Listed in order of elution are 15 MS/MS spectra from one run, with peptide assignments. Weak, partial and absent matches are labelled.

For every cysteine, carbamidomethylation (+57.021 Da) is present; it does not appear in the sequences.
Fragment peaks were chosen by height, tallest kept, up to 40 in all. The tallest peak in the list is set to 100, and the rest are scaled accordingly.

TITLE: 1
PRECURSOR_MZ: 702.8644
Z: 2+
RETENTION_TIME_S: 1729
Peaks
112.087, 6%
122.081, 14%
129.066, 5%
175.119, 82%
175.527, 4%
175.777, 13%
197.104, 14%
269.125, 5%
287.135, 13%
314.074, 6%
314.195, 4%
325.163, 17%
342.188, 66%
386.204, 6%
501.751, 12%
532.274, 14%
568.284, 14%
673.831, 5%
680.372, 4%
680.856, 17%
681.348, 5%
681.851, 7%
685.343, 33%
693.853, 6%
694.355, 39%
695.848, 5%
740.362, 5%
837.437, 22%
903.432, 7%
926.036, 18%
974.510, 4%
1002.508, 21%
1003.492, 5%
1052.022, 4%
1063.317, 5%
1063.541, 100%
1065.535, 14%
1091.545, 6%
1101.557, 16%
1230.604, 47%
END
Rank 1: no reliable match

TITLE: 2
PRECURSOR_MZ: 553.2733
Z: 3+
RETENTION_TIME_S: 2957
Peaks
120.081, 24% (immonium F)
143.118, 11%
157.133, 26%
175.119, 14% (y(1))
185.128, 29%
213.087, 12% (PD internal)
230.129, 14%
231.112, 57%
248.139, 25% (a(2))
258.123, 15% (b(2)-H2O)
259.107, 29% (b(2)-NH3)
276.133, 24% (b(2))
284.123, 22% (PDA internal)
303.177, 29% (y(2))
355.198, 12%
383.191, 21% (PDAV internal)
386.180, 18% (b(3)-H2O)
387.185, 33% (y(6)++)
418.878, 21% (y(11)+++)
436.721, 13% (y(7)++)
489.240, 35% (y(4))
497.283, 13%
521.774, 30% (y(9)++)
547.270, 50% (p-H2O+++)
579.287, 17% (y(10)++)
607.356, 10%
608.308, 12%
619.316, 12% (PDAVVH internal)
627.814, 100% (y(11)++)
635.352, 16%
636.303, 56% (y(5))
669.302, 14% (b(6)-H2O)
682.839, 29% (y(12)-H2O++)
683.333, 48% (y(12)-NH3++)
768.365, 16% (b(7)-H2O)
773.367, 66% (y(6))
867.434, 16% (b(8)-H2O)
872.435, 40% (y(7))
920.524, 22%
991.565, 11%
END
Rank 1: QFQPDAVVHFGEQR [firm, 99%]
Source protein: Sulfolipid biosynthesis protein SqdB (sqdB, P73128); Organism: Synechocystis sp.

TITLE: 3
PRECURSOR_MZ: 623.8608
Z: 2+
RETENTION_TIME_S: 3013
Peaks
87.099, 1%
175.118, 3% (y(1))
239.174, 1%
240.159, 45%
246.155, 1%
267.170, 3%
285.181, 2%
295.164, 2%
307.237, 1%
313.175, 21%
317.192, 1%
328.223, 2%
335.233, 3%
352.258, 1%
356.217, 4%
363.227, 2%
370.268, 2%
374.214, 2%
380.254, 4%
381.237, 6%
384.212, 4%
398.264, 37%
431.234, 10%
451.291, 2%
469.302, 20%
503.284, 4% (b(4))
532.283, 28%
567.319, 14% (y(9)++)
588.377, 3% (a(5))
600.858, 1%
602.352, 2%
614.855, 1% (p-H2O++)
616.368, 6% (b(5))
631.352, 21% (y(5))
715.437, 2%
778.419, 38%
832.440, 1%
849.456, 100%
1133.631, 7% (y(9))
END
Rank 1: IIFELTQLNR [tentative, 40%] or anything else [tentative, 60%]

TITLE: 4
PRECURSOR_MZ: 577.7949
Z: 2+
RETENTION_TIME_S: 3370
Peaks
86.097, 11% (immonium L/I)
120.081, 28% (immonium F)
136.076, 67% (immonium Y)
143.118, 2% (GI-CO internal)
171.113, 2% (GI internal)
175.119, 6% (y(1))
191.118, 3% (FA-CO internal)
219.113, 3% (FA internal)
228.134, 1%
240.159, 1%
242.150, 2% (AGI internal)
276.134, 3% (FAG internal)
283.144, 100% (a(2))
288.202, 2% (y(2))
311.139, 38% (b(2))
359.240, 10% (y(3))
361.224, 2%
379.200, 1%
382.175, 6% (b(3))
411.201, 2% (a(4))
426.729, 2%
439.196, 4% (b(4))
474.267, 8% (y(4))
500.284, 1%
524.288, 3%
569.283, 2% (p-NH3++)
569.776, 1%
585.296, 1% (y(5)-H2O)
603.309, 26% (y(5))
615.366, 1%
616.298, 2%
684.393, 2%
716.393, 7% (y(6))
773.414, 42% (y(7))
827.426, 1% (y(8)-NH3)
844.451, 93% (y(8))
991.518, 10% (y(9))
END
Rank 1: YFAGIEDALR [firm, 99%]
Source protein: DNA-directed RNA polymerase subunit gamma (rpoC1, P74177); Organism: Synechocystis sp.

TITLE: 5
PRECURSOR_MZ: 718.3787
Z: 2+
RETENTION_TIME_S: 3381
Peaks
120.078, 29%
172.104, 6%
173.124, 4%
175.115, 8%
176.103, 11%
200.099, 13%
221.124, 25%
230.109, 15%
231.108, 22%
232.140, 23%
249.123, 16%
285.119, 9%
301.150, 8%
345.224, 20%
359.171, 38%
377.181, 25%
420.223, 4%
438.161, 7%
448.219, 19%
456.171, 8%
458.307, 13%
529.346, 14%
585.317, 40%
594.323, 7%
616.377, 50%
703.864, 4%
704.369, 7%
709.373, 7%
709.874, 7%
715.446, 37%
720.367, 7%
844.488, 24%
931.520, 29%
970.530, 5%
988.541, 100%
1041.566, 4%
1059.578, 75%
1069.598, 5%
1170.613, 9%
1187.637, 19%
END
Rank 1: none found

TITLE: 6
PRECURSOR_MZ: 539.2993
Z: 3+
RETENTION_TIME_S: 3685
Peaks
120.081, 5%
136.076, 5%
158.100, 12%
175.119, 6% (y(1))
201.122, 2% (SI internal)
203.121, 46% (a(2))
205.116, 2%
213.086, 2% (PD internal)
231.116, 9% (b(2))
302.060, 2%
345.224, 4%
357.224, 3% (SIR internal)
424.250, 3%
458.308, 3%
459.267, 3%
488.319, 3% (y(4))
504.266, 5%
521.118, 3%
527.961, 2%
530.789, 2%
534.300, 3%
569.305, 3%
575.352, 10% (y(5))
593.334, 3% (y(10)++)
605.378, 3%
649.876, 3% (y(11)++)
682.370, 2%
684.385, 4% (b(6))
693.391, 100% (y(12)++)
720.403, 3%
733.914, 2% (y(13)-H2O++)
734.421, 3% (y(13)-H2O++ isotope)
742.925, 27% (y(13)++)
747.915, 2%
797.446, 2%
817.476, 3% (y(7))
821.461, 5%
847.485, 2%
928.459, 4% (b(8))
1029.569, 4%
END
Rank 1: MVSIRPDEISSIIR [firm, 99%]
Source protein: ATP synthase subunit alpha (atpA, P27179); Organism: Synechocystis sp.

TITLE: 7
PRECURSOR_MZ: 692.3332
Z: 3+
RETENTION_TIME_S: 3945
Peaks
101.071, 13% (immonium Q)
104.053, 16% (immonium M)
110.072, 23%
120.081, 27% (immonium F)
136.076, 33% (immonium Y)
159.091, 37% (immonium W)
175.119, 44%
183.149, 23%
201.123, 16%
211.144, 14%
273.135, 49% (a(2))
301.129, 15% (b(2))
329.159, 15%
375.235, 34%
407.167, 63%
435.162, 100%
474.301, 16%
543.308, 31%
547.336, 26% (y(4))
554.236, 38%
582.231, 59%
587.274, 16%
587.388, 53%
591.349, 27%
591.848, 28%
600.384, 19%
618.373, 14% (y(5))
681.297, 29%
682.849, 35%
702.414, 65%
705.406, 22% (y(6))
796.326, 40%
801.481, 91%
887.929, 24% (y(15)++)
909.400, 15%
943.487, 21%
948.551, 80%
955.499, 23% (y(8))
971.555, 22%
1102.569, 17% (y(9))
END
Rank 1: NWGMQQDLFSYSAPFRK [good, 90%]
Source protein: Phycobiliprotein ApcE (apcE, Q55544); Organism: Synechocystis sp.

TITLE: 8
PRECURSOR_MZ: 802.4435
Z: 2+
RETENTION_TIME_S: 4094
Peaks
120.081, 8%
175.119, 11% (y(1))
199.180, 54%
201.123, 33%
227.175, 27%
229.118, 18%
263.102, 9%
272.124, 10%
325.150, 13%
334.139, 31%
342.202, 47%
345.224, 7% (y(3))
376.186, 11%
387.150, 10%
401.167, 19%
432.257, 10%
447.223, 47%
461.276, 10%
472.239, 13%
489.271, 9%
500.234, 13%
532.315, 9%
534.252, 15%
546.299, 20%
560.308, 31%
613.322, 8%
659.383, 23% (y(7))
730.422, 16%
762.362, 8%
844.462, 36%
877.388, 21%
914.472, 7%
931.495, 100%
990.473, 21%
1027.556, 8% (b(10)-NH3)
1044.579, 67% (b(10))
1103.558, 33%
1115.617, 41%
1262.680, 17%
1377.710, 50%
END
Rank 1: MELTGKTALVTGGGIR [tentative, 45%] or anything else [tentative, 55%]

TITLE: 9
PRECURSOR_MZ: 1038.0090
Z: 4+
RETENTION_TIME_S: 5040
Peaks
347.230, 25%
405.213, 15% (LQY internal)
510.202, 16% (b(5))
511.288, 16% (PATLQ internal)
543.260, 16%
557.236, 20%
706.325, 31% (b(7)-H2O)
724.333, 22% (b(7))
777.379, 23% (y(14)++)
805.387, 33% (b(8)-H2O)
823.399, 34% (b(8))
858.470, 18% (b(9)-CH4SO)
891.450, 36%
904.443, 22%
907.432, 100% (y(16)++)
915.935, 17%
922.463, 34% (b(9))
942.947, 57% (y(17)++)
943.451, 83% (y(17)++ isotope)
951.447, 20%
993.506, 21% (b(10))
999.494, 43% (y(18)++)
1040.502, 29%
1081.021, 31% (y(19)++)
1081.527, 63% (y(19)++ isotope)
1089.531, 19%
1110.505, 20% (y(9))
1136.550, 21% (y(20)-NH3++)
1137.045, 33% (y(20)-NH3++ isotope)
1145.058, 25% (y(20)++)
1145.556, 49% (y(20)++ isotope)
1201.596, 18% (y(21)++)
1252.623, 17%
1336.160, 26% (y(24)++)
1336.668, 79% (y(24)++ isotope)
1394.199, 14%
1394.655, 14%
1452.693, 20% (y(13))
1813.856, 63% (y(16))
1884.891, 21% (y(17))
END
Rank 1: GAM[+15.9949]AYTIVVAANANDPATLQYLAPYTGATLAEHFMYQGK [good, 90%]
Source protein: ATP synthase subunit alpha (atpA, P27179); Organism: Synechocystis sp.

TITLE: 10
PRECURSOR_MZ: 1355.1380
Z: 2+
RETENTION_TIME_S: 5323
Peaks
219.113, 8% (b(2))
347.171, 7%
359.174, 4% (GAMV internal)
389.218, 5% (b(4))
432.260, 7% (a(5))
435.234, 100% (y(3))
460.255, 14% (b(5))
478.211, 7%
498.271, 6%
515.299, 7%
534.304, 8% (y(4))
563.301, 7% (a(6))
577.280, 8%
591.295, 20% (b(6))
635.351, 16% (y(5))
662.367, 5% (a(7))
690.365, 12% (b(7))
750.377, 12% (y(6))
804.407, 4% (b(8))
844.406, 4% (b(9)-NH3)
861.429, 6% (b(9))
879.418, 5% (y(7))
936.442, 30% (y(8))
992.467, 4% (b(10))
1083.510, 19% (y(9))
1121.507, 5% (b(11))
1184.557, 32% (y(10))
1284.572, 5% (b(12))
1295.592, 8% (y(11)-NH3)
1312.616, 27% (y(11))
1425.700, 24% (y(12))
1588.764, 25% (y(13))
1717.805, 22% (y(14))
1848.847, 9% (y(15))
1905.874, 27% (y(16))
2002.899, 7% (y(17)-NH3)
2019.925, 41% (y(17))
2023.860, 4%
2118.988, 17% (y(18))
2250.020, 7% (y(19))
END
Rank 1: AFIGAMVNGMEYLQTFGEDTVPYR [firm, 99%]
Source protein: Phycobiliprotein ApcE (apcE, Q55544); Organism: Synechocystis sp.

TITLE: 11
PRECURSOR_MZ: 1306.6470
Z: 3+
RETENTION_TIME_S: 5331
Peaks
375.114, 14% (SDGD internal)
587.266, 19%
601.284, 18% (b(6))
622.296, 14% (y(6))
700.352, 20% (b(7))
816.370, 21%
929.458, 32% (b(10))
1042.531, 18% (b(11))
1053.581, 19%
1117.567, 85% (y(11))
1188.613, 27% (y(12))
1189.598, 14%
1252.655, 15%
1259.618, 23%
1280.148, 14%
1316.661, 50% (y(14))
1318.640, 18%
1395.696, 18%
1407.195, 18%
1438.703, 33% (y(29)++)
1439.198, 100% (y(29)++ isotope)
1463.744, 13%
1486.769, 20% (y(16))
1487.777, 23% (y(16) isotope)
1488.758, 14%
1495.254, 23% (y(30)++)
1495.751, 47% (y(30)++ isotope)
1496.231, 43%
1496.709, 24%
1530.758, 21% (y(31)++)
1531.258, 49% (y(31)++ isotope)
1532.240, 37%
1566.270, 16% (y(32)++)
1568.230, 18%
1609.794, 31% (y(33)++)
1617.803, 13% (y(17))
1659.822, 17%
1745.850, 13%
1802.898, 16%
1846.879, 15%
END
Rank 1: LISDGDVSAAISCAFSGTNIHALMGIGAAPEGVISAAAM[+15.9949]R [good, 90%]
Source protein: D-fructose 1,6-bisphosphatase class 2/sedoheptulose 1,7-bisphosphatase (slr2094, P73922); Organism: Synechocystis sp.

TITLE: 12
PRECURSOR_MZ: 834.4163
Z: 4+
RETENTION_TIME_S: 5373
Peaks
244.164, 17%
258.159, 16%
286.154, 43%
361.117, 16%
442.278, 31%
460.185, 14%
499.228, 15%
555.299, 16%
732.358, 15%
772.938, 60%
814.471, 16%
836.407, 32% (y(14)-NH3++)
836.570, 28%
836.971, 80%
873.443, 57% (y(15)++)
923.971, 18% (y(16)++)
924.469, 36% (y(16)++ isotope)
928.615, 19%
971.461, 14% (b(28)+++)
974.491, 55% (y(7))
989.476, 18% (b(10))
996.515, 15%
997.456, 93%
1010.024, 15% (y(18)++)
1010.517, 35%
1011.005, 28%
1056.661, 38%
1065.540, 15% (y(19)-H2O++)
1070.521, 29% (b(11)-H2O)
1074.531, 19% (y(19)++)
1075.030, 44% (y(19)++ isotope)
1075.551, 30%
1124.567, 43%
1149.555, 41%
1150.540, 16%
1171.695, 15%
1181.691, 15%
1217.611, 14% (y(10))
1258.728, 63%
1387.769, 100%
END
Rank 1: MSGVELVDGTVVEATTGLINMGSVYHNHYLK [good, 90%]
Source protein: Slr0600 protein (slr0600, P74746); Organism: Synechocystis sp.

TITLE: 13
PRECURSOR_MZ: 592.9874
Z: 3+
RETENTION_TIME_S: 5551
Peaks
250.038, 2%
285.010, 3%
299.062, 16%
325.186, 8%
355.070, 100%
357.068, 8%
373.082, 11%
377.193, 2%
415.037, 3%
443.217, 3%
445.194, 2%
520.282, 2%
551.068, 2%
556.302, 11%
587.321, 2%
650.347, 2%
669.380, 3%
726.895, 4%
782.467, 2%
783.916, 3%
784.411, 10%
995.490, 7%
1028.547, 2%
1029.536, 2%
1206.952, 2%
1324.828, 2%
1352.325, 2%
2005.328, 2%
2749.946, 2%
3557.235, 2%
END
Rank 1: unknown

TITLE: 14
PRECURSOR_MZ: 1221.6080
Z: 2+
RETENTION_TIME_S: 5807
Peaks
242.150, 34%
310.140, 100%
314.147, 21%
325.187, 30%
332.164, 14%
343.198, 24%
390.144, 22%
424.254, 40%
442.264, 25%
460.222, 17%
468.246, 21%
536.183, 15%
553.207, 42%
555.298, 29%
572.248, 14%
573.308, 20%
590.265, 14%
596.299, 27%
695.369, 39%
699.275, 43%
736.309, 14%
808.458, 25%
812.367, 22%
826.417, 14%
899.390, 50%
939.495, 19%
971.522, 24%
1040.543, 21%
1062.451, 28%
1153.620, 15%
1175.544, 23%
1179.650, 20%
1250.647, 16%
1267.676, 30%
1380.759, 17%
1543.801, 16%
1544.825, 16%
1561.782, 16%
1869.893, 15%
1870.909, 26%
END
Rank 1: not identified

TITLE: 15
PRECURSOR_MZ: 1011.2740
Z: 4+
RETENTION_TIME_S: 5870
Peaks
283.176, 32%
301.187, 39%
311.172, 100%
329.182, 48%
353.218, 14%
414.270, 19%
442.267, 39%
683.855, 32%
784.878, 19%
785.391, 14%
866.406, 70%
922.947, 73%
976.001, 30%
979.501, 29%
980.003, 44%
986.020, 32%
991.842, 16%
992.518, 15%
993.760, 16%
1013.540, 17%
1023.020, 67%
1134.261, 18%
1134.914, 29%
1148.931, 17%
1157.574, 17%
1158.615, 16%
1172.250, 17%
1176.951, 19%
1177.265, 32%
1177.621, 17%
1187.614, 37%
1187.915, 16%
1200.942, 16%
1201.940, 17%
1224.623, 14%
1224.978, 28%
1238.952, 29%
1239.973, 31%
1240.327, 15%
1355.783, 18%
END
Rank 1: not identified

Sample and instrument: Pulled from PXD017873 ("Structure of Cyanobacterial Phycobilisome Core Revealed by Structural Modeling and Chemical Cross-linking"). The analysed material came from Synechocystis sp. PCC 6803 substr. GT-S. Experimental condition: treatment: BS3 chemical cross-linking. The peptides result from digestion with trypsin. Analysis was carried out on Q Exactive HF.